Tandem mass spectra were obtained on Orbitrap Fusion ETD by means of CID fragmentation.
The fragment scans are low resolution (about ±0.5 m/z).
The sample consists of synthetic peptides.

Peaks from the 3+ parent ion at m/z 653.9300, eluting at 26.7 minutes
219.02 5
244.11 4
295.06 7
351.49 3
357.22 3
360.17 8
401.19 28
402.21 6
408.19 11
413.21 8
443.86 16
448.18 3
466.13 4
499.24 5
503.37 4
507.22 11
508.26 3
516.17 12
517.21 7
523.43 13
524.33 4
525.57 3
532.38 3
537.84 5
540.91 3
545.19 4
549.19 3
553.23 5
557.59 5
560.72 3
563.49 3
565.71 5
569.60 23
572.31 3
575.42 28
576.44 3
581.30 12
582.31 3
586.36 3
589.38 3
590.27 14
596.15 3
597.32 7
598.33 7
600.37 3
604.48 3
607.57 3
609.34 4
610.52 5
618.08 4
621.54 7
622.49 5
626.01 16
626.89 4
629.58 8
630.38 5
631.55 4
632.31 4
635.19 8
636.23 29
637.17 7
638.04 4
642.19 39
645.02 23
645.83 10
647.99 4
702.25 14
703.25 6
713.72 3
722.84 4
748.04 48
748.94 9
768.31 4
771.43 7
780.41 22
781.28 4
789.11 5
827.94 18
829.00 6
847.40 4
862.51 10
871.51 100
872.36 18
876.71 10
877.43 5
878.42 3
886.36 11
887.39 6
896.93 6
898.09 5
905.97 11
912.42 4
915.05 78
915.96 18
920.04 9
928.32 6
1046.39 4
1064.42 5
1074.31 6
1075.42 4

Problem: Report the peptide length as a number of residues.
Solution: 16 residues long.

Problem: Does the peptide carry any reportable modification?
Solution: Affirmative: carbamidomethylation on C4 and carbamidomethylation on C9.

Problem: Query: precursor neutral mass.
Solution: Neutral mass: 1958.768 Da; formula: (m/z − 1.00728) × 3.

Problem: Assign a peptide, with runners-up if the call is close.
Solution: MSSC(cam)PVHDC(cam)PSWDPER
Posterior probability: 0.99

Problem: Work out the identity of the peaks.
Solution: 219.02 = b2 | 401.19 = y3 | 402.21 = y3 13C | 443.86 = y7++ | 466.13 = b4 | 516.17 = y4 | 581.30 = y9++ or y14+++ | 629.58 = b11++ | 702.25 = y5 | 703.25 = y5 13C | 748.04 = y12++ | 780.41 = b13++ | 827.94 = y13++ | 862.51 = y14-H2O++ | 871.51 = y14++ | 886.36 = y7 | 887.39 = y7 13C | 905.97 = y15-H2O++ | 915.05 = y15++ | 1046.39 = y8 | 1074.31 = b9 | 1075.42 = b9 13C